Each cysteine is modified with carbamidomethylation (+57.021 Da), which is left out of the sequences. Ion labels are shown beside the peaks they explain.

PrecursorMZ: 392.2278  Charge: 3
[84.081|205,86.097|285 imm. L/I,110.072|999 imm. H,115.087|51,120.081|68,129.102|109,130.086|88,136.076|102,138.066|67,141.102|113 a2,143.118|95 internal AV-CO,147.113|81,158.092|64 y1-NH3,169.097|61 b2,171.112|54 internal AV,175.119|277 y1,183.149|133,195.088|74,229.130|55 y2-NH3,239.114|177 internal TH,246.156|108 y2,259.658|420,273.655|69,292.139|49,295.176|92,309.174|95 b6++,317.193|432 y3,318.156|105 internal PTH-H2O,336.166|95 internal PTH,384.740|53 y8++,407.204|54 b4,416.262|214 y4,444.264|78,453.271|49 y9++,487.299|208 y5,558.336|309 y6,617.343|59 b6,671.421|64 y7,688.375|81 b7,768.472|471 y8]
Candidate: APTHPLAAVAAR 0.99
Mods: none; Molecular formula: C52H87N17O14; Calculated monoisotopic mass: 1173.6618 Da; Precursor mass error: -0.2 ppm; Share of listed intensity explained: 73%; Cleavages seen: 10 of 11; Source protein: Lipoprotein (MXAN_1162, Q1DD51); Residues: 111-122; Protein's organism: Myxococcus xanthus

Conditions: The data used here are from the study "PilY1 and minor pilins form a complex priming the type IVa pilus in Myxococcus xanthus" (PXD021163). The origin of the sample is Myxococcus xanthus DK 1622. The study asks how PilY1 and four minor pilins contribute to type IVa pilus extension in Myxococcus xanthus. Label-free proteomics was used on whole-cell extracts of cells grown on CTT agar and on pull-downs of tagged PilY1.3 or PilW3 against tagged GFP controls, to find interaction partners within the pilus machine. Sample conditions: strain: DK1622 derivative. Protease: trypsin. Spectra were acquired on Q Exactive.